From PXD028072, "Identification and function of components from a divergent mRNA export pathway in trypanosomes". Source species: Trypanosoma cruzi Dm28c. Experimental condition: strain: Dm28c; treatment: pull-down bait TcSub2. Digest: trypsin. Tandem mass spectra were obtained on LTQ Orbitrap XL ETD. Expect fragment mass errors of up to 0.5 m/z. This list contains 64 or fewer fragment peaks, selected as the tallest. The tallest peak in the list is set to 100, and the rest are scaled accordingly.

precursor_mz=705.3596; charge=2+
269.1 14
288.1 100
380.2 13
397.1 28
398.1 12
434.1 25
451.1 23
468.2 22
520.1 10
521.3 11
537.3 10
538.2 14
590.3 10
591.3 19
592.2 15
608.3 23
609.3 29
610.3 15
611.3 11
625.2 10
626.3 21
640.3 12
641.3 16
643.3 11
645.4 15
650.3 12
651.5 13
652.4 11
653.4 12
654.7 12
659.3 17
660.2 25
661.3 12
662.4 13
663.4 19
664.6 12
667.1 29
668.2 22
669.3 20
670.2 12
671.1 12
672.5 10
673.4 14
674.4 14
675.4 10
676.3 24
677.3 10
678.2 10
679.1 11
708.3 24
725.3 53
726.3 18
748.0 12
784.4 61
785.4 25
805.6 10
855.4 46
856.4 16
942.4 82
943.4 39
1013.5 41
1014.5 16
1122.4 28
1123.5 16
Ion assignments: b3 = 269.1 | y2 = 288.1 | b4-NH3 = 380.2 | b4 = 397.1 | b5-NH3 = 451.1 | b5 = 468.2 | b6-H2O = 537.3 | b6-NH3 = 538.2 | b7-H2O = 608.3 | b7 = 626.3 | b8-NH3 = 708.3 | b8 = 725.3 | b8 M+1 = 726.3 | y7 = 784.4 | y7 M+1 = 785.4 | y8 = 855.4 | y8 M+1 = 856.4 | y9 = 942.4 | y9 M+1 = 943.4 | y10 = 1013.5 | y10 M+1 = 1014.5 | b12 = 1122.4
Call: PGNQASAVPQGDIR
Confidence: confident
Elemental formula: C58H96N20O21
Matched intensity: 54%
Cleavages seen: 7 of 13